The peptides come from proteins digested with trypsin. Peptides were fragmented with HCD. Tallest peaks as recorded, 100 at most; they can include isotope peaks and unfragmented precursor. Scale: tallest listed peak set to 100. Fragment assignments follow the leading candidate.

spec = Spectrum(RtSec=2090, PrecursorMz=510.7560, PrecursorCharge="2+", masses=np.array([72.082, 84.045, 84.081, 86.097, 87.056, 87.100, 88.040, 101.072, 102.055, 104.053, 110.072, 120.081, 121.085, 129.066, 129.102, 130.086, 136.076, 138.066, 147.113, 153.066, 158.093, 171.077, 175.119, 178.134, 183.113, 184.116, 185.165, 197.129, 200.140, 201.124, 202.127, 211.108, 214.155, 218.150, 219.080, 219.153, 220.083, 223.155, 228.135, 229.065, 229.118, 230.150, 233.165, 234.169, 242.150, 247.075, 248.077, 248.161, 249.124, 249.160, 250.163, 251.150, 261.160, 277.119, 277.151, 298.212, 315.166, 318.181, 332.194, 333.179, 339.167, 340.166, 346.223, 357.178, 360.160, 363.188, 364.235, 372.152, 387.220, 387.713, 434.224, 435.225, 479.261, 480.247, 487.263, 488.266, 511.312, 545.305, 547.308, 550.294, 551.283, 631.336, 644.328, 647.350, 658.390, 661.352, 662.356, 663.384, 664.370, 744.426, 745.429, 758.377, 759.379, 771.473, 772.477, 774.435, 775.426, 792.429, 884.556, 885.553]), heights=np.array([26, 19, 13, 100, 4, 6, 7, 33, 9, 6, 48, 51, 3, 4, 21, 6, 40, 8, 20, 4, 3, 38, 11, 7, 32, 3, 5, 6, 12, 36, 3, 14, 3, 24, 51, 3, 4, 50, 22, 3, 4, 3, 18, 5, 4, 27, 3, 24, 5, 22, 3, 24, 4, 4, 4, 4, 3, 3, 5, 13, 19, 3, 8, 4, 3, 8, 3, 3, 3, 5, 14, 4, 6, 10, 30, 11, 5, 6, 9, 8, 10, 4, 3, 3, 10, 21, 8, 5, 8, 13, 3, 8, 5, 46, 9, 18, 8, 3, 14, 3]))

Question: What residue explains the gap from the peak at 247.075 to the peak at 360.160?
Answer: The residue mass of leucine or isoleucine (L/I) is 113.084, which matches the gap of 113.085.

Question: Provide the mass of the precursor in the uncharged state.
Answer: The neutral mass is 1019.497 Da, from (m/z − 1.00728) × 2.

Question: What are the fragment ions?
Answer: 147.113 y1+ +K, 248.161 y2+ +T, 363.188 y3+ +D, 434.224 y4+ +A, 547.308 y5+ +I, 661.352 y6+ +N, 774.435 y7+ +I, 247.075 b2+ +DM, 360.160 b3+ +I, 129.102 y1-H2O+, 130.086 y1-NH3+, 230.150 y2-H2O+, 644.328 y6-NH3+, 229.065 b2-H2O+, 88.040 a1+, 219.080 a2+, 84.081 imm K-NH3, 86.097 imm L/I, 87.056 imm N, 104.053 imm M, 87.100 imm L/I 13C, 220.083 a2+ 13C, 248.077 b2+ 13C, 435.225 y4+ 13C, 662.356 y6+ 13C

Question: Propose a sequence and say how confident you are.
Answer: DMINIADTK
Match confidence: 0.99
Another precursor seems to contribute: HILLALGER, charge 2, m/z 511.31; its peaks: 175.119 y1+, 251.150 b2+, 364.235 b3+, 545.305 y5+, 658.390 y6+, 771.473 y7+, 884.556 y8+